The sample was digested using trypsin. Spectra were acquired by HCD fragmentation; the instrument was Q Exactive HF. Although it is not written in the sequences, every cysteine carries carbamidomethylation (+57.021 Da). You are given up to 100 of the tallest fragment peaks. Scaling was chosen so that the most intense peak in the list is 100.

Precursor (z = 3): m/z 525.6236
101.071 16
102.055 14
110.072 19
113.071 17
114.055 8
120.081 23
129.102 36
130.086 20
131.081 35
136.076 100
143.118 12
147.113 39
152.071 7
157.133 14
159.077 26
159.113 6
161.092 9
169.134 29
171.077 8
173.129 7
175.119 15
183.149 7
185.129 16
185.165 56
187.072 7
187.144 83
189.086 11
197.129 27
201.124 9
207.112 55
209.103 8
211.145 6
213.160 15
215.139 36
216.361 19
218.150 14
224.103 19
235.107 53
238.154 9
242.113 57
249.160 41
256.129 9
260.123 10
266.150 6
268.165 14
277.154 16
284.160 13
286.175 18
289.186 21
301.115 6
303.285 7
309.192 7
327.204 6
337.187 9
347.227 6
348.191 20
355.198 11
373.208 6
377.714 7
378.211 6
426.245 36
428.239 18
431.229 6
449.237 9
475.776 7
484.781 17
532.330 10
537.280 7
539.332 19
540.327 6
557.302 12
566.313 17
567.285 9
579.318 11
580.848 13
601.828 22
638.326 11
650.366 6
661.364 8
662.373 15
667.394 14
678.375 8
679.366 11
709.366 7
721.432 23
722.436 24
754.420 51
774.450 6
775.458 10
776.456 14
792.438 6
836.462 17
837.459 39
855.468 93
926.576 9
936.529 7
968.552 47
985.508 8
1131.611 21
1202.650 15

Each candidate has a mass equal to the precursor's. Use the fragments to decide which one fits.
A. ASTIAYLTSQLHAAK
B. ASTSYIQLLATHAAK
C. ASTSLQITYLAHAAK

A, that is, ASTIAYLTSQLHAAK.

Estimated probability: 99%
Fragment ions: 147.11 (y1), 218.15 (y2), 289.19 (y3), 426.25 (y4), 539.33 (y5), 667.39 (y6), 754.42 (y7), 377.71 (y7 2+), 855.47 (y8), 428.24 (y8 2+), 968.55 (y9), 484.78 (y9 2+), 1131.61 (y10), 566.31 (y10 2+), 1202.65 (y11), 601.83 (y11 2+), 159.08 (b2), 260.12 (b3), 373.21 (b4), 679.37 (b13 2+), 129.10 (y1-H2O), 130.09 (y1-NH3), 201.12 (y2-NH3), 650.37 (y6-NH3), 837.46 (y8-H2O), 475.78 (y9-H2O 2+), 557.30 (y10-H2O 2+), 242.11 (b3-H2O), 355.20 (b4-H2O), 131.08 (a2), 157.13 (int(IA-CO)), 161.09 (int(ST-CO)), 171.08 (int(ST-H2O)), 185.13 (int(IA)), 187.14 (int(TI-CO)), 189.09 (int(ST)), 197.13 (int(TI-H2O)), 207.11 (int(AY-CO)), 209.10 (int(HA)), 215.14 (int(TI)), 235.11 (int(AY)), 249.16 (int(YL-CO)), 268.17 (int(TIA-H2O)), 277.15 (int(YL)), 286.18 (int(TIA)), 348.19 (int(IAY)), 449.24 (int(TIAY)), 101.07 (Q immonium), 110.07 (H immonium), 136.08 (Y immonium)